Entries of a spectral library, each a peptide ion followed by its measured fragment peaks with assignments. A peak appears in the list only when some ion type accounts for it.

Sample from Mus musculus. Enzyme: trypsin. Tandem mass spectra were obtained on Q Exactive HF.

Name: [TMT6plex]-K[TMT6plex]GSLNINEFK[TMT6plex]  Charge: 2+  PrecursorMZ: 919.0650
230.171 999 whole tag
376.276 453 y(1)
479.809 42 b(5)^2+
523.346 125 y(2)
559.435 81 a(1)
587.430 203 b(1)
644.450 35 b(2)
652.388 41 y(3)
703.486 36 a(3)
731.485 40 b(3)
766.431 63 y(4)
910.559 33 precursor-NH3^2+
958.611 152 b(5)
1043.699 40 a(6)
1071.698 38 b(6)
1185.744 39 b(7)
1250.692 42 y(9)
1251.699 57 y(9) M+1
1314.782 42 b(8)
Assignment confidence: 99%

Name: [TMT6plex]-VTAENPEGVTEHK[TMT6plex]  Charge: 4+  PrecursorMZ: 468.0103
102.056 411 immonium E
110.072 519 immonium H
187.072 88 internal EG
199.108 213 internal PE-CO
227.103 180 internal PE
230.171 896 whole tag
257.171 498 y(2)^2+
284.125 230 internal PEG
301.244 278 a(1)
312.687 129 y(3)-H2O^2+
329.239 476 b(1)
372.217 188 y(4)^2+
376.276 999 y(1)
402.292 71 a(2)
412.276 201 b(2)-H2O
430.287 742 b(2)
450.262 161 y(6)^2+
473.329 232 a(3)
483.314 118 b(3)-H2O
501.324 703 b(3)
505.778 200 y(7)-H2O^2+
513.336 668 y(2)
514.783 91 y(7)^2+
563.310 104 y(8)^2+
602.373 210 a(4)
624.370 72 y(3)-H2O
630.368 543 b(4)
642.378 175 y(3)
743.427 286 y(4)
744.414 191 b(5)
899.517 71 y(6)
Assignment confidence: 99%

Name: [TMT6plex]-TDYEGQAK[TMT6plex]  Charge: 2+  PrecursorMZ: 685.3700
101.072 80 immonium Q
230.171 999 whole tag
303.223 78 a(1)
331.218 110 b(1)
376.276 442 y(1)
446.246 509 b(2)
447.313 176 y(2)
581.314 74 a(3)
609.309 98 b(3)
632.395 198 y(4)
710.358 84 a(4)
738.353 166 b(4)
795.374 80 b(5)
895.437 110 a(6)
923.432 161 b(6)
924.508 121 y(6)
1039.530 69 y(7)
Assignment confidence: 90%

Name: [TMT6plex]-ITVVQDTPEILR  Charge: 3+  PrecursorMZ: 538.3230
101.072 53 immonium Q
175.119 291 y(1)
199.109 93 internal TP
227.103 288 internal PE
230.170 247 whole tag
288.203 56 y(2)
314.196 54 y(5)^2+
315.261 78 a(1)
340.186 124 internal PEI
343.254 248 b(1)
401.289 189 y(3)
426.292 66 b(2)-H2O
444.303 706 b(2)
515.376 289 a(3)
525.363 227 b(3)-H2O
530.331 120 y(4)
543.372 999 b(3)
627.385 642 y(5)
642.440 339 b(4)
728.436 174 y(6)
843.458 71 y(7)
Assignment confidence: 99%

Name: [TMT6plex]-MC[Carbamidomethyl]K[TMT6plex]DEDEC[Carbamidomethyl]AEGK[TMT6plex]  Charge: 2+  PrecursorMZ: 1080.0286
230.171 999 whole tag
333.216 66 a(1)
361.211 91 b(1)
376.276 152 y(1)
433.298 339 y(2)
521.243 47 b(2)
562.340 97 y(3)
616.351 90 y(4)-NH3
619.302 40 b(6)^2+
633.379 77 y(4)
793.409 72 y(5)
850.509 42 a(3)
904.440 49 y(6)-H2O
922.453 147 y(6)
993.529 217 b(4)
1037.481 39 y(7)
1071.517 39 precursor-NH3^2+
1122.573 39 b(5)
1166.516 73 y(8)
1237.599 198 b(6)
Assignment confidence: 99%

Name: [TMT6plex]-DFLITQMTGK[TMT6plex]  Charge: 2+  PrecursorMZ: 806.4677
101.072 35 immonium Q
120.081 140 immonium F
230.114 29 internal TQ
230.171 999 whole tag
345.198 350 b(1)
376.276 273 y(1)
433.298 112 y(2)
464.272 177 a(2)
492.266 331 b(2)
534.346 119 y(3)
577.357 115 a(3)
605.351 345 b(3)
665.385 72 y(4)
690.441 34 a(4)
718.435 111 b(4)
793.444 33 y(5)
801.471 31 b(5)-H2O
819.486 37 b(5)
894.494 104 y(6)
947.542 42 b(6)
1007.578 28 y(7)
Assignment confidence: 99%